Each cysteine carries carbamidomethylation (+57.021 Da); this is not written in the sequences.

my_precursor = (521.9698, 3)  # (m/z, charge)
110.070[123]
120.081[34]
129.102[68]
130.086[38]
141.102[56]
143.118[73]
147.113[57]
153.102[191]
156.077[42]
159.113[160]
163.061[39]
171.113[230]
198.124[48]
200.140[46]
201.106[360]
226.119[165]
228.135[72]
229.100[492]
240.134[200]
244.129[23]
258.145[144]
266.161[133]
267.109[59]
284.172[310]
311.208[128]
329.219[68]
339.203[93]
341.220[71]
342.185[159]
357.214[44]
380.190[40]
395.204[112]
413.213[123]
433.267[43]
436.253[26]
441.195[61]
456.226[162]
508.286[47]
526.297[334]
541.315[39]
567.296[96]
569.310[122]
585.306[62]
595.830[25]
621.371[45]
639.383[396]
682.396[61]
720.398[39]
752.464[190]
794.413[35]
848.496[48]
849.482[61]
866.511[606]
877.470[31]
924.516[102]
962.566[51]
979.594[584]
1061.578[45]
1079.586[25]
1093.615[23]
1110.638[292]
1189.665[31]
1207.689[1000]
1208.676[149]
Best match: IGSVPMINLLLEHK [secure, 99%]
Share of listed intensity explained: 87% | From protein: Uncharacterized protein (SMACR_00483, A0A8S8ZWY2) | Observed mass: 1562.888 Da | Cleavage: one end was not made by the enzyme
Ion assignments: 147.113 [y1], 284.172 [y2], 413.213 [y3], 526.297 [y4], 639.383 [y5], 752.464 [y6], 866.511 [y7], 979.594 [y8], 1110.638 [y9], 1207.689 [y10], 171.113 [b2], 258.145 [b3], 357.214 [b4], 585.306 [b6], 129.102 [y1-18], 130.086 [y1-17], 266.161 [y2-18], 395.204 [y3-18], 508.286 [y4-18], 621.371 [y5-18], 848.496 [y7-18], 849.482 [y7-17], 962.566 [y8-17], 1093.615 [y9-17], 595.830 [y10-17^2], 153.102 [b2-18], 240.134 [b3-18], 339.203 [b4-18], 436.253 [b5-18], 567.296 [b6-18], 143.118 [a2], 329.219 [a4], 200.140 [int IN-28], 201.106 [int PM-28], 226.119 [int GSV-18], 228.135 [int IN], 229.100 [int PM], 244.129 [int GSV], 267.109 [int EH], 341.220 [int INL], 342.185 [int PMI], 380.190 [int LEH], 456.226 [int PMIN], 569.310 [int PMINL], 682.396 [int PMINLL], 110.070 [H immonium]

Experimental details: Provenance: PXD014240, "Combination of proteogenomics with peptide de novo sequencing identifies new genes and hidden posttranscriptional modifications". Species: Sordaria macrospora. Experimental condition: strain: R19027 (wild type); genotype: wild type; genome: PRJNA391581; material: mycelium; time: 7 days; medium: BMM liquid medium; method: trypsin digestion, pH 8. Digestion was done with trypsin.